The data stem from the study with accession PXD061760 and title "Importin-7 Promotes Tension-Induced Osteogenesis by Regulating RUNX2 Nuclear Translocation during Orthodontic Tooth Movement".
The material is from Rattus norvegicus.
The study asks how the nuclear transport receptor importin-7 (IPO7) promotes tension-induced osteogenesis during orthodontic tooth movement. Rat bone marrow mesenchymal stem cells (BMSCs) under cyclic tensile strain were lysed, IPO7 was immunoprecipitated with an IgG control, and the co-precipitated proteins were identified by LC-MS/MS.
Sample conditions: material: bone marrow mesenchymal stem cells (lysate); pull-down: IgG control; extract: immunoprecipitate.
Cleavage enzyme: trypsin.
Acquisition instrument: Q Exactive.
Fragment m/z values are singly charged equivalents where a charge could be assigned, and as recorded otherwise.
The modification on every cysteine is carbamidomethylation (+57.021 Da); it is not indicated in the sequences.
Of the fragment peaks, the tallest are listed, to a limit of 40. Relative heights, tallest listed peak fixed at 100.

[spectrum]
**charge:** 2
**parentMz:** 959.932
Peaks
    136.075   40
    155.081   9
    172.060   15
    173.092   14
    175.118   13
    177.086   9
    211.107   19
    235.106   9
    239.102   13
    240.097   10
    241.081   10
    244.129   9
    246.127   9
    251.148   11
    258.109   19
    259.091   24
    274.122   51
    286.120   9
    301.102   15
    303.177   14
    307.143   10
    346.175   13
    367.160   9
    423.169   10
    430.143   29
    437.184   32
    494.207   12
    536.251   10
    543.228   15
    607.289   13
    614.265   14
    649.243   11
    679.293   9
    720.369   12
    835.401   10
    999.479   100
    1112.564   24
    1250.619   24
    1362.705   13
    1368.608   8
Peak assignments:
imm Y 136.075
y2 177.086
internal ATA 244.129
a2 246.127
b2 274.122
internal CYV 423.169
b3 437.184
internal CYVA 494.207
b4 536.251
b5 607.289
b6 720.369
b7 835.401
b11 1368.608
Best candidate: LCYVALDFEQEMATAAS (prob. 0.99)
Modified residues: only the fixed ones
Elemental formula: C83H127N19O29S2
Bonds covered: 8 of 16
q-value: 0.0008
Observed mass: 1917.849 Da
Peptide ends: one end was not made by the enzyme
Residues the ladder does not order: L1-C2, F8-E11, M12-A15, A16-S17